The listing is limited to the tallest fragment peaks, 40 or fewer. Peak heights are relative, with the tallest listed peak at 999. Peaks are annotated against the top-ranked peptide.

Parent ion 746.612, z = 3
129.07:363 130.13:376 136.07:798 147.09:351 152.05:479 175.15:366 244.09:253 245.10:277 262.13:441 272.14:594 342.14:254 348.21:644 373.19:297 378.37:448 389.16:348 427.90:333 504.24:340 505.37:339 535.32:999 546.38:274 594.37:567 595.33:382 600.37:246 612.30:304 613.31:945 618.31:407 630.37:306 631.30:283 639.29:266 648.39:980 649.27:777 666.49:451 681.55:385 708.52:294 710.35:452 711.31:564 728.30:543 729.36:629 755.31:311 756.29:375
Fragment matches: y2 at 262.13, y6-H3PO4 at 618.31, b7-H3PO4 at 756.29, y1-H2O at 129.07, y1 at 147.09, b7++ or y8-H3PO4++ at 427.90, y7-H3PO4 at 755.31, y2-NH3 or y5-H3PO4++ at 245.10, b3 at 342.14, y2-H2O at 244.09, y16-H3PO4+++ at 600.37
Top candidate: QRGS[Phospho]ETDTDSEVHES[Phospho]ASDK (0.20); QRGSETDT[Phospho]DSEVHES[Phospho]ASDK (0.20); QRGSET[Phospho]DTDSEVHES[Phospho]ASDK (0.15); QRGSETDTDS[Phospho]EVHES[Phospho]ASDK (0.10); another sequence or form (0.35)

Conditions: Sample source (organism): Mus musculus. Measurements were performed with Orbitrap Fusion Lumos as the instrument. Fragments were measured at unit resolution, so match them within 0.5 m/z.